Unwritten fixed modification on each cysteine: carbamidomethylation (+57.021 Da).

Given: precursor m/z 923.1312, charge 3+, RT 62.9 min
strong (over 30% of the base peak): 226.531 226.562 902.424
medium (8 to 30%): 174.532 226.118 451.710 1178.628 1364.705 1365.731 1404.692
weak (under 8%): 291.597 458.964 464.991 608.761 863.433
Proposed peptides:
* VVQEGRPGANGLWPQYIPPTETDSR (prob. 0.60)
Precursor neutral mass: 2766.372 Da
What each peak is:
226.118 → internal PGA
451.710 → y8²⁺
902.424 → y8
1178.628 → b12
1364.705 → b13

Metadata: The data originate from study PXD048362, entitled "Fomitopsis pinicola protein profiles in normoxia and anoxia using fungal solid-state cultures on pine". Source organism: Fomitopsis pinicola. The protein sample was treated with trypsin for digestion. Mass spectrometer used: Orbitrap Exploris 480.